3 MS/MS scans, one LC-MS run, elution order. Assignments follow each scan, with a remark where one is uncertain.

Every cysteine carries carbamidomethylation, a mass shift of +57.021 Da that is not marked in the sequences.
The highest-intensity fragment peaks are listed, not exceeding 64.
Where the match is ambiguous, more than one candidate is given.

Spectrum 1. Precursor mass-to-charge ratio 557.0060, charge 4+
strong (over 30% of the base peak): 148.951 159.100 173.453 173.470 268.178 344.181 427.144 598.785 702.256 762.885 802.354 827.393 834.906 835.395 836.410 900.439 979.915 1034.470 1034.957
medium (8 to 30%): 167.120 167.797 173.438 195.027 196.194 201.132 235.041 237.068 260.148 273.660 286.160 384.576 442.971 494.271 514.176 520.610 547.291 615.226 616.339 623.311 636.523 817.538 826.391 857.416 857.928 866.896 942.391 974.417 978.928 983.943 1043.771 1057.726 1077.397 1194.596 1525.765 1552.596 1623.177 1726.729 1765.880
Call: no peptide assigned
Measured neutral mass: 2223.995 Da

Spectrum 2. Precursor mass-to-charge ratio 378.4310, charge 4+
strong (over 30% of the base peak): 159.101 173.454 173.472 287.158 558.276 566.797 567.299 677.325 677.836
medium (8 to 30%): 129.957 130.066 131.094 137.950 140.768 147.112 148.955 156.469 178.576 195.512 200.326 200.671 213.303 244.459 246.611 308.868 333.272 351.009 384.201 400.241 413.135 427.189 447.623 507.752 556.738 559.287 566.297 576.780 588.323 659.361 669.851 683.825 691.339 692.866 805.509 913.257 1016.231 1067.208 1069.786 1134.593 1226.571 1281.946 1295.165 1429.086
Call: EDVHSMHASTLQR (moderate, 65%)
Measured neutral mass: 1509.695 Da
Interpreted peaks: 159.101 is z1+ | 287.158 is z2+ | 400.241 is z3+ | 427.189 is c7++ | 507.752 is z9++ | 556.738 is c10++ | 588.323 is z5+ | 659.361 is z6+ | 677.325 is c12++

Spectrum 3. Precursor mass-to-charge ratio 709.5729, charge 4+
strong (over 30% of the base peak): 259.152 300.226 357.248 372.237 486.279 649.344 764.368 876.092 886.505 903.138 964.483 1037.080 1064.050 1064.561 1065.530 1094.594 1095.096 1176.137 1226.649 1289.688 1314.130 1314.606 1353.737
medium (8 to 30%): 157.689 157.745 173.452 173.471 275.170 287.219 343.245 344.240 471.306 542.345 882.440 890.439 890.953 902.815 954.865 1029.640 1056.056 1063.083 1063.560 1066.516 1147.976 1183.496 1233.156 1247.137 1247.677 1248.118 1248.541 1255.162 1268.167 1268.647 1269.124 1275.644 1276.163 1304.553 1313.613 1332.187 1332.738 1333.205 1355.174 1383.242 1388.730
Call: none found
Measured neutral mass: 2834.262 Da

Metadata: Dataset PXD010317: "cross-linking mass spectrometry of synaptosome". The sample derives from Mus musculus. Cross-linking mass spectrometry with the MS-cleavable cross-linker DSSO was used to map protein-protein interactions and complex architecture in synaptosome and microsome fractions from mouse hippocampus and cerebellum. Each preparation was fractionated by strong cation exchange and the later, higher-charged fractions were analysed by LC-MS. Synaptosomes/microsomes isolated by sucrose-gradient centrifugation, cross-linked with 1 mM DSSO, reduced, alkylated, Lys-C/trypsin digested, SCX fractionated; C18 reversed-phase LC on Orbitrap with CID-MS2-MS3-ETD-MS2 acquisition. Sample conditions: run type: fraction series; strain: C57BL/6; material: hippocampus; extract: synaptosome fraction; treatment: DSSO cross-linking; fraction: SCX fraction 19. Digested with trypsin. Acquisition details: instrument LTQ Orbitrap Elite, fragmentation ETD.